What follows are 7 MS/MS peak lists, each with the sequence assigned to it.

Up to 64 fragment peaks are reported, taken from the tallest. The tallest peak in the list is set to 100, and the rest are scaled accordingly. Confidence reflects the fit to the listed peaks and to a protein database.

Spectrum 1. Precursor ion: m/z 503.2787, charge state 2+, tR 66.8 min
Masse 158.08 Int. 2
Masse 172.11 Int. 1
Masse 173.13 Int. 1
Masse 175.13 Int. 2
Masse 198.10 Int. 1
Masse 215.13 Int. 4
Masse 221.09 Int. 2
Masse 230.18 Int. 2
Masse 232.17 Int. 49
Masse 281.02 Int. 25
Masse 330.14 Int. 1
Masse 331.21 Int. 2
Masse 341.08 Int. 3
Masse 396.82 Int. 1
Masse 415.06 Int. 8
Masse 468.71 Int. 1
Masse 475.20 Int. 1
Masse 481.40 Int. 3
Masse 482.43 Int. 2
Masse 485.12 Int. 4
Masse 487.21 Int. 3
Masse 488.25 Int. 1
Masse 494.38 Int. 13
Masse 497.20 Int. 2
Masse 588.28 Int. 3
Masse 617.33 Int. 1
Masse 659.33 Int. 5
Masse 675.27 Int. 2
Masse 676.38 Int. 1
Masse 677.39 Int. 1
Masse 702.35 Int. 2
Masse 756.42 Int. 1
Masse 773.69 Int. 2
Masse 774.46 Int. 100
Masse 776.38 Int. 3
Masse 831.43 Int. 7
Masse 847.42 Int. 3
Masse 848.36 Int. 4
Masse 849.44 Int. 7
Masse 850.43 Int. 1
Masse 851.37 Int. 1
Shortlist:
1) [TMT6plex]-TGSLADGR	99%
Precursor error: -2.5 ppm
Taxon: Rattus norvegicus
Matched peaks: 774.46: b6, 232.17: y2, 494.38: parent-H2O(2+), 831.43: b7, 659.33: b5, 215.13: y2-NH3, 588.28: b4, 175.13: y1, 675.27: y7, 676.38: y7 13C

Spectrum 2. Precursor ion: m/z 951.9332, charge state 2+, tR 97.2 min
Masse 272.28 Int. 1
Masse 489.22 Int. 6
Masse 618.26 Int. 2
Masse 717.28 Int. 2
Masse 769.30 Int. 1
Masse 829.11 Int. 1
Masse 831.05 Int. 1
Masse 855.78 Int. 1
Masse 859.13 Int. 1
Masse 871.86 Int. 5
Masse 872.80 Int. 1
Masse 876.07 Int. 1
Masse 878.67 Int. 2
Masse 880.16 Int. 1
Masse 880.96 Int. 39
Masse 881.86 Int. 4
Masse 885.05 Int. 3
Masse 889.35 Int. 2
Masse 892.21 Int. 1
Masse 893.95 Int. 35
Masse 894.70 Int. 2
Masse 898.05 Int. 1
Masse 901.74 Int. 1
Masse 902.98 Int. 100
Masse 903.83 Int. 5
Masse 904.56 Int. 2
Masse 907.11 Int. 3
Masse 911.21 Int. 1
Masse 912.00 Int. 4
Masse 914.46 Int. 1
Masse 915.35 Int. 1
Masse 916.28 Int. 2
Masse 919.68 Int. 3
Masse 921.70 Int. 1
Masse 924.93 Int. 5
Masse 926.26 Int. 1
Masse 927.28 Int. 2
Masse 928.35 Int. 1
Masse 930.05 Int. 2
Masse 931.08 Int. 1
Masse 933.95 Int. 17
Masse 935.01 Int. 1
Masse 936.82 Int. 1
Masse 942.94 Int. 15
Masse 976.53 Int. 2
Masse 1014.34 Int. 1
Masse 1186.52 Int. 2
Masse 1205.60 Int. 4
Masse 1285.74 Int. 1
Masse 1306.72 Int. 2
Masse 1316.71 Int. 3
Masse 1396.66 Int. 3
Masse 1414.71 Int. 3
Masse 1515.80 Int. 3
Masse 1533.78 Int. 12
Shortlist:
1) [TMT6plex]-GSDEVTASSAATGTS[Phospho]PR	95%
Precursor error: -2.7 ppm
Taxon: Rattus norvegicus
Matched peaks: 902.98: parent-H3PO4(2+), 942.94: parent-H2O(2+), 1533.78: b15-H3PO4, 489.22: b3, 1205.60: b11, 1316.71: y14-H3PO4, 1396.66: y14-H2O, 1414.71: y14, 927.28: y9, 618.26: b4, 889.35: b7, 928.35: y9 13C

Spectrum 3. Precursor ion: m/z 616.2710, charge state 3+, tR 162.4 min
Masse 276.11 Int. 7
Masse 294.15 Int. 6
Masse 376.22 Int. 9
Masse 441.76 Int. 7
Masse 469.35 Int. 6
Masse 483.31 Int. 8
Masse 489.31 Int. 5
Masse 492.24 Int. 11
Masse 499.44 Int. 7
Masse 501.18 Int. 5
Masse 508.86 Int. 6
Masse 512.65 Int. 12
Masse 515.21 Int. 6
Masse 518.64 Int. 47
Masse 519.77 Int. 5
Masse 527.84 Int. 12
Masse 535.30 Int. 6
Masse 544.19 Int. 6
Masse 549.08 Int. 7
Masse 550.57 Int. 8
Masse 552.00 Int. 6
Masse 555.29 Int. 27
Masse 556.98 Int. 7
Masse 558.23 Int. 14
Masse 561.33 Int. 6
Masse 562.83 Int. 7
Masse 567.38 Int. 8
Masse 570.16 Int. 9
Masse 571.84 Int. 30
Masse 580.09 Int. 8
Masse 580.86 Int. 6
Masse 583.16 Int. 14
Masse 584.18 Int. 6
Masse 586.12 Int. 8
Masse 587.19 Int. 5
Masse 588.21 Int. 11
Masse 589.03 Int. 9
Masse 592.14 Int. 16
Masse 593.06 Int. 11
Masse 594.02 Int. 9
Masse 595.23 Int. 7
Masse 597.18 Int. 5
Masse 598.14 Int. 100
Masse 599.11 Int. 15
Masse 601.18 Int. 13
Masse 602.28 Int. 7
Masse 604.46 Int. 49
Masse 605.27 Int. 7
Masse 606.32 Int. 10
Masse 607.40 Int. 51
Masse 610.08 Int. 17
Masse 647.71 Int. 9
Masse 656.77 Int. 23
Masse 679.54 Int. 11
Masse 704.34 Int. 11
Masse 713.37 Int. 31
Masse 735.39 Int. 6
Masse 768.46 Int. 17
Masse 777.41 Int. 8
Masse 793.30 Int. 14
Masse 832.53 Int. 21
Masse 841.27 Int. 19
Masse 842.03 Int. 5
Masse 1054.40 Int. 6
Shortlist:
1) [TMT6plex]-C[Carbamidomethyl]TEDM[Oxidation]TAEELQQF	85%
2) another sequence or form	15%
Precursor error: -2.8 ppm
Taxon: Rattus norvegicus
Matched peaks: 518.64: b7-H2O(2+), 713.37: b10(2+), 656.77: b9(2+), 832.53: b12-H2O(2+), 841.27: b12(2+), 768.46: b11-H2O(2+), 592.14: b8(2+) or a3, 793.30: y6, 527.84: b7(2+), 704.34: b10-H2O(2+), 492.24: b6(2+), 647.71: b9-H2O(2+), 777.41: b11(2+), 276.11: y2-H2O, 535.30: y4, 735.39: b4, 294.15: y2, 1054.40: b7

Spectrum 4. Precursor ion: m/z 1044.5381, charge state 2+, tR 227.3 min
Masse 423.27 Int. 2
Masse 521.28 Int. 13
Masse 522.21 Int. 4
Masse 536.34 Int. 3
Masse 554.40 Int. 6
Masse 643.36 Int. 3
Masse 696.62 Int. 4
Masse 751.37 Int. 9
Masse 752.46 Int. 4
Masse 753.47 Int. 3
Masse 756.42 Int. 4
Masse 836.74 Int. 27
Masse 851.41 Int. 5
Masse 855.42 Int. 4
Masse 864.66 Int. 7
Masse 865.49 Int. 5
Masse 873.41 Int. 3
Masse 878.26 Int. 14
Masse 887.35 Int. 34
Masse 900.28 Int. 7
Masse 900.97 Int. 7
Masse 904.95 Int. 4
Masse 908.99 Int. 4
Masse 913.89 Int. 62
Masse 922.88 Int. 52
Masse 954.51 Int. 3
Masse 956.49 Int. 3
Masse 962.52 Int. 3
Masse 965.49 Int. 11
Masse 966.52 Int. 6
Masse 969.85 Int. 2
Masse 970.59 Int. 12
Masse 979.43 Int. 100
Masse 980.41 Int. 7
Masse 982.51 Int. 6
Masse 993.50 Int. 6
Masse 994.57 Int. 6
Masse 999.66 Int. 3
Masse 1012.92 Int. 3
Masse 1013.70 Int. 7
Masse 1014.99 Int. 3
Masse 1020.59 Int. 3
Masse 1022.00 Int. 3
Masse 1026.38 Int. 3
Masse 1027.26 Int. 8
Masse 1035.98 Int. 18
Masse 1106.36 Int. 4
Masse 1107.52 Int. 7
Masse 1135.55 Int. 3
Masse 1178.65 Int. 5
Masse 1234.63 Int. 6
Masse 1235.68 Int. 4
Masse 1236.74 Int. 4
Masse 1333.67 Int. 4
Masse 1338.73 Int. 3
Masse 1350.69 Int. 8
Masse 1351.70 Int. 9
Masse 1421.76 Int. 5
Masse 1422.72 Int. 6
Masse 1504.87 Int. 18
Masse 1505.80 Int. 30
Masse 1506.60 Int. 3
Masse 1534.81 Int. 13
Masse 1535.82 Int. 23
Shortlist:
1) [TMT6plex]-YNEDLELEDAIHTAIL	99%
Precursor error: -0.4 ppm
Taxon: Rattus norvegicus
Matched peaks: 979.43: b15(2+), 922.88: b14(2+), 887.35: b13(2+), 836.74: b12(2+), 1534.81: b11, 965.49: a6, 751.37: b4, 1350.69: b9, 993.50: b6, 554.40: y5, 982.51: y9, 1421.76: b10, 1235.68: b8, 752.46: b4 13C, 1333.67: b9-NH3, 1236.74: b8 13C, 536.34: y5-H2O

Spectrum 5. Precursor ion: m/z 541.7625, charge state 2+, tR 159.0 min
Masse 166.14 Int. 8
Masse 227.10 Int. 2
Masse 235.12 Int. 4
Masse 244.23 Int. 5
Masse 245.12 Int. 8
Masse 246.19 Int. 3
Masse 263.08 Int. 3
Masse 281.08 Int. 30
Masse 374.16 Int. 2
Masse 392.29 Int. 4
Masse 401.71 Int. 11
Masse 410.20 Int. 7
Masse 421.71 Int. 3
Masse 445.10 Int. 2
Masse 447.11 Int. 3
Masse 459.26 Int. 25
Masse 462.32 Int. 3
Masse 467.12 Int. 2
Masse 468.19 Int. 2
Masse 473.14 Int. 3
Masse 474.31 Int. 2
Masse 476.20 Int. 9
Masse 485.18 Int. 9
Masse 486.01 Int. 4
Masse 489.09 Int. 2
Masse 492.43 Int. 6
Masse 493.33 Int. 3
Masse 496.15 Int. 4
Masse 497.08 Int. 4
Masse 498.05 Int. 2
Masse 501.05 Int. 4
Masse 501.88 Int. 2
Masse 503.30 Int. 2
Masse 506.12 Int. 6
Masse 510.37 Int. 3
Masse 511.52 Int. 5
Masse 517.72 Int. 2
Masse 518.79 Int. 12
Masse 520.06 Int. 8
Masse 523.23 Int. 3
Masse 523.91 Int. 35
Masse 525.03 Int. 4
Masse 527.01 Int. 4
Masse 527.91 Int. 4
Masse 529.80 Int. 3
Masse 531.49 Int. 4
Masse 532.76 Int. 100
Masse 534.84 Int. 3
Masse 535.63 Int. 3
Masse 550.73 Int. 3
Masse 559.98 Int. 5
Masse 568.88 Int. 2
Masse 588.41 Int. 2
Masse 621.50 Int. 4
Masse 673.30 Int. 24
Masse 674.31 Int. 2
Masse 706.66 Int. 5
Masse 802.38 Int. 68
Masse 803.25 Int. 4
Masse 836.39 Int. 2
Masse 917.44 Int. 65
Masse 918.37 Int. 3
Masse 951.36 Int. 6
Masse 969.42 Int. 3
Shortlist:
1) [TMT6plex]-GADSLEDF	98%
Precursor error: -2.4 ppm
Matched peaks: 532.76: parent-H2O(2+), 802.38: b6, 917.44: b7, 281.08: y2, 673.30: b5, 166.14: y1, 410.20: y3, 803.25: b6 13C, 473.14: b3, 523.23: y4, 263.08: y2-H2O, 918.37: b7 13C, 674.31: b5 13C

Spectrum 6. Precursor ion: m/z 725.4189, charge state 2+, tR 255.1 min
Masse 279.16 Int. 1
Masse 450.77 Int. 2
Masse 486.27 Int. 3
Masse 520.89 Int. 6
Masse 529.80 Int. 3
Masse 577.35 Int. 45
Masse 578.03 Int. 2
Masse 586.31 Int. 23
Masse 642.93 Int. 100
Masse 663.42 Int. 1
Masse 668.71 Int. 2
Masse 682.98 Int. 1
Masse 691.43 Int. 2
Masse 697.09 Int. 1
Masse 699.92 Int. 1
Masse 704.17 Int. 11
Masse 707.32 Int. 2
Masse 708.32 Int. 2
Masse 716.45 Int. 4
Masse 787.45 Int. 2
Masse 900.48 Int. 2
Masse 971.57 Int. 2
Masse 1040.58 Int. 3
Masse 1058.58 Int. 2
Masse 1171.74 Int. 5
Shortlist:
1) [TMT6plex]-ALC[Carbamidomethyl]NVIASLIF	90%
Precursor error: -2.2 ppm
Matched peaks: 586.31: b9(2+), 1171.74: b9, 716.45: parent-H2O(2+), 1040.58: b8-H2O, 787.45: b5, 971.57: b7, 900.48: b6, 1058.58: b8, 279.16: y2

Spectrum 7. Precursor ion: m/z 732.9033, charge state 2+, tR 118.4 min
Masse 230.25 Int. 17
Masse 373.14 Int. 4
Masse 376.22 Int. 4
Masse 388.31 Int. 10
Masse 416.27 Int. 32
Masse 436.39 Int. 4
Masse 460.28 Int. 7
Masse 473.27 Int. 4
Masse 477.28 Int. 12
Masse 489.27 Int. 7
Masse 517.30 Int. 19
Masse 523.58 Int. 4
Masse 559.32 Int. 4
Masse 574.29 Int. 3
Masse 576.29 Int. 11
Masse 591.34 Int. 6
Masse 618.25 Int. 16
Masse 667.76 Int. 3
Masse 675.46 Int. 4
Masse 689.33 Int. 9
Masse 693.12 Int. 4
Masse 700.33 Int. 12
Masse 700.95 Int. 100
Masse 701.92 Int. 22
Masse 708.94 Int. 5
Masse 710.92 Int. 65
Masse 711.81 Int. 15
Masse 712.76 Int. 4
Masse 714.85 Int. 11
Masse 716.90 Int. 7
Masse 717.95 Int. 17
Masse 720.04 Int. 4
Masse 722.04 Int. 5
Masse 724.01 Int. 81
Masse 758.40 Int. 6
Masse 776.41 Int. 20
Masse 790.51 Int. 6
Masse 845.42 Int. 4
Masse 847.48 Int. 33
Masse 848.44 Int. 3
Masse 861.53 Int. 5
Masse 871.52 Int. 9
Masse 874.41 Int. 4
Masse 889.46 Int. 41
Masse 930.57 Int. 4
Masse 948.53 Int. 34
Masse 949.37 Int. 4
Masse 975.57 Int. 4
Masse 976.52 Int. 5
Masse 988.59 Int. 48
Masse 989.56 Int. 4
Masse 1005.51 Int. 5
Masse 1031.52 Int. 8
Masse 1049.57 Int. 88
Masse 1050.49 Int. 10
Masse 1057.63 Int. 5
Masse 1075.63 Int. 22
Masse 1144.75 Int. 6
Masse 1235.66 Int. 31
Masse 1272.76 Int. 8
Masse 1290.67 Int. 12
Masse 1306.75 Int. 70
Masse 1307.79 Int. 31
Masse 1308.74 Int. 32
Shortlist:
1) [TMT6plex]-WTTGTIVSSQR	99%
Precursor error: -1.0 ppm
Taxon: Rattus norvegicus
Matched peaks: 1049.57: y10, 724.01: parent-H2O(2+), 988.59: b7, 889.46: b6, 948.53: y9, 847.48: y8, 416.27: b1, 1075.63: b8, 776.41: b5, 517.30: b2, 618.25: b3, 1290.67: b10, 477.28: y4, 576.29: y5, 388.31: a1, 1050.49: y10 13C, 689.33: y6, 871.52: b6-H2O, 1272.76: b10-H2O, 1031.52: y10-H2O, 489.27: a2, 460.28: y4-NH3, 790.51: y7, 1144.75: b9-H2O, 758.40: b5-H2O, 1057.63: b8-H2O, 861.53: a6, 559.32: y5-NH3, 989.56: b7 13C, 373.14: y3-NH3, 930.57: y9-H2O, 949.37: y9 13C, 675.46: b4, 848.44: y8 13C

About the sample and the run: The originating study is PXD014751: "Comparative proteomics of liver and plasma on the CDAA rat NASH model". Source species: Rattus norvegicus. Recorded for this sample: strain: Han Wistar (RjHan:WI); time: 12 weeks on diet; diet: CDAA and CSAA animals mixed in one TMT plex. The protease here was trypsin. These are CID spectra acquired on Orbitrap Fusion Lumos. Low-resolution MS/MS; allow 0.5 m/z on fragment masses.